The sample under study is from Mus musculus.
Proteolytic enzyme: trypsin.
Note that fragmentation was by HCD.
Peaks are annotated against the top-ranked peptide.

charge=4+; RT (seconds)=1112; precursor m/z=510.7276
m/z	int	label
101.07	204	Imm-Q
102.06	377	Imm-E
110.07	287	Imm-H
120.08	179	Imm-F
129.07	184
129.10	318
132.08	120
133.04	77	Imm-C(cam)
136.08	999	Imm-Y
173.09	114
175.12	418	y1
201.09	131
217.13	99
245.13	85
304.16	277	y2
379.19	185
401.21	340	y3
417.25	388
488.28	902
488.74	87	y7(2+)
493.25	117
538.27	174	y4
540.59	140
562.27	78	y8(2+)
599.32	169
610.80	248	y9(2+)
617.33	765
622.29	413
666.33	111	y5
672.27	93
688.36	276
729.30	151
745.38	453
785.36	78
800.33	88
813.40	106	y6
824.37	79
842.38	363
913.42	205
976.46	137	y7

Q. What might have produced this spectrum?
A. NC(cam)EQC(cam)KPFYFQHPER
Probability: 99%
Probably mixed in: IGGHGAEYGAEALER, charge 3, m/z 510.58; its peaks: 417.25 y3, 488.28 y4, 493.25 b6, 617.33 y5, 622.29 b7, 688.36 y6, 745.38 y7, 785.36 b8, 842.38 b9, 913.42 b10